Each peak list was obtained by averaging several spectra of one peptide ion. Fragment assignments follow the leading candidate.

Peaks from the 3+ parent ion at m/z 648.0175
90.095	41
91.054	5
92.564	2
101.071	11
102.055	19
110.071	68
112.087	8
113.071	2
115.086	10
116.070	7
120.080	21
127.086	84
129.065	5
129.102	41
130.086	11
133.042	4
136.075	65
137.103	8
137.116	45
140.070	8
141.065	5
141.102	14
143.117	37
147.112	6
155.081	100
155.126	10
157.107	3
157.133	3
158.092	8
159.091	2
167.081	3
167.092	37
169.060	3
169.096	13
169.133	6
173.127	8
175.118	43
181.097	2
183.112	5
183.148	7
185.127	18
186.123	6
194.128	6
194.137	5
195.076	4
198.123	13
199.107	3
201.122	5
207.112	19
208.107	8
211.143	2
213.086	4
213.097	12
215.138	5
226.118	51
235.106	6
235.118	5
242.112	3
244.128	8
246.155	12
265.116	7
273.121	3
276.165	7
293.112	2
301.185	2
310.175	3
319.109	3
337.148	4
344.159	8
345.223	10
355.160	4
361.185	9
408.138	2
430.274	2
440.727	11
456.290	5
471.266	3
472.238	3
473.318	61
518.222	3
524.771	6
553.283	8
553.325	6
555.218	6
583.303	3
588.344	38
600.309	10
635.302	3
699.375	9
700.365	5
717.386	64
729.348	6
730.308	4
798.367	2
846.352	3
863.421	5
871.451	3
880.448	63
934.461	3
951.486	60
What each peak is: [(102.055, "immonium E"), (112.087, "immonium R-NH3"), (136.075, "immonium Y"), (157.107, "y1-H2O"), (157.133, "a2"), (158.092, "y1-NH3"), (175.118, "y1"), (185.127, "b2"), (226.118, "int. GPA"), (246.155, "y2"), (345.223, "y3"), (408.138, "int. YED"), (440.727, "y7 2+"), (456.290, "y4-NH3"), (472.238, "int. EDKV"), (473.318, "y4"), (524.771, "y9 2+"), (553.283, "y10 2+"), (588.344, "y5"), (699.375, "y6-H2O"), (700.365, "y6-NH3"), (717.386, "y6"), (863.421, "y7-NH3"), (880.448, "y7"), (934.461, "y8-NH3"), (951.486, "y8")]
Peptide: AIGTTGR(+10)GIGPAYEDKVAR
Assignment confidence: 99%
Molecular formula: C77[13C]6H138N22[15N]4O27; Theoretical neutral mass: 1941.0307 Da; Explained intensity: 41%; Bond coverage: 11 of 18; From protein: Adenylosuccinate synthetase (purA, P0A7D4); Protein positions: 126-144; Taxon: Escherichia coli; Residues the ladder does not order: A1-I2, G3-I9

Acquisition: Sample species: Escherichia coli. Ion dissociation was performed by HCD.